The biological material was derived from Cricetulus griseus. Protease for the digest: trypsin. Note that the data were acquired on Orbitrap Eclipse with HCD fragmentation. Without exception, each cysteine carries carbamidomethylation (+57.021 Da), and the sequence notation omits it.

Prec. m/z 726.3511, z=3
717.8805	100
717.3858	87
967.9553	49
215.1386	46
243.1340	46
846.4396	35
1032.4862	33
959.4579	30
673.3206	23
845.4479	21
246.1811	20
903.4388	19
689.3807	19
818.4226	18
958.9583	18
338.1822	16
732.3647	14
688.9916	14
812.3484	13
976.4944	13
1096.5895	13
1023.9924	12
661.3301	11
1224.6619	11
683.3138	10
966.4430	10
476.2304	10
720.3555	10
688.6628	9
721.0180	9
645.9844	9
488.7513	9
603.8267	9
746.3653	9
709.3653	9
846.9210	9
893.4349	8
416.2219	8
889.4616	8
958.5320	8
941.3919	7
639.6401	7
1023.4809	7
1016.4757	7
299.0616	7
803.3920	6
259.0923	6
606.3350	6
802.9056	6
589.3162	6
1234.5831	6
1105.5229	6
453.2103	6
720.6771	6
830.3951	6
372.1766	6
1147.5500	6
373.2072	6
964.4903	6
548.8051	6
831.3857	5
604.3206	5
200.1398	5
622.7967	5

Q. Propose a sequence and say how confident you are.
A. IEENSLKEEESAEGEKEVK (confidence 99%)

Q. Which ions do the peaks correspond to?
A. 967.9553 -> y17++, 215.1386 -> a2, 243.1340 -> b2, 1032.4862 -> y18++, 959.4579 -> y9-NH3, 246.1811 -> y2, 903.4388 -> y16++, 689.3807 -> y6, 818.4226 -> y7, 958.9583 -> y17-H2O++, 688.9916 -> y18+++ isotope, 976.4944 -> y9, 966.4430 -> b17++, 720.3555 -> parent-H2O+++, 688.6628 -> y18+++, 721.0180 -> parent-NH3+++ isotope, 488.7513 -> y9++, 746.3653 -> y13++, 889.4616 -> y8, 1023.4809 -> y18-H2O++, 259.0923 -> int EE, 802.9056 -> y14++, 1234.5831 -> y11, 1105.5229 -> y10, 720.6771 -> parent-NH3+++, 372.1766 -> b3